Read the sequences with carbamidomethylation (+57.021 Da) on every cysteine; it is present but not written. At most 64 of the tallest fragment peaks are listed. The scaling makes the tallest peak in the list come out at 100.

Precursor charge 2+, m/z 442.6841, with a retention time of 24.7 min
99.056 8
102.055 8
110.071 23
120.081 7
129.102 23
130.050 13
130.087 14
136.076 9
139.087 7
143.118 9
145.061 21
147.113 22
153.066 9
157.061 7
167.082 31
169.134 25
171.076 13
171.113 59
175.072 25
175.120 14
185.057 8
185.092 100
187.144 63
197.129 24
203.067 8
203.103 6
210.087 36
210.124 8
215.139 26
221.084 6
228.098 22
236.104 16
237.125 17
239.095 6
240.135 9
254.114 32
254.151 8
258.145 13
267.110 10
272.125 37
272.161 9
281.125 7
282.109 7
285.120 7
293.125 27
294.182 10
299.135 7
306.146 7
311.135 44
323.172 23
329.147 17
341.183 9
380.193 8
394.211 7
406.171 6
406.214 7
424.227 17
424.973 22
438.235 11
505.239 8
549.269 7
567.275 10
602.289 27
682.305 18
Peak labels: 147.113 -> y1 | 294.182 -> y2 | 438.235 -> y4 | 567.275 -> y5 | 682.305 -> y6 | 203.067 -> b2 | 129.102 -> y1-H2O | 130.087 -> y1-NH3 | 549.269 -> y5-H2O | 185.057 -> b2-H2O | 175.072 -> a2 | 102.055 -> imm E | 120.081 -> imm F
Putative peptide: DSDEGSFK - 90%
Chemical formula: C36H53N9O17
Calculated monoisotopic mass: 883.3559 Da
Bond coverage: 5 of 7
From protein: Leprecan-like alpha-helical domain-containing protein (A0A8R2DP18)
Order not fixed by the main ion series: D1-S2, G5-S6

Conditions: In terms of species, the sample is from Bombyx mori. Recorded for this sample: material: whole animal; time: egg, freshly laid (white); stage: egg. Proteolysis: trypsin. Precursors were fragmented using HCD; instrument: Orbitrap Exploris 480.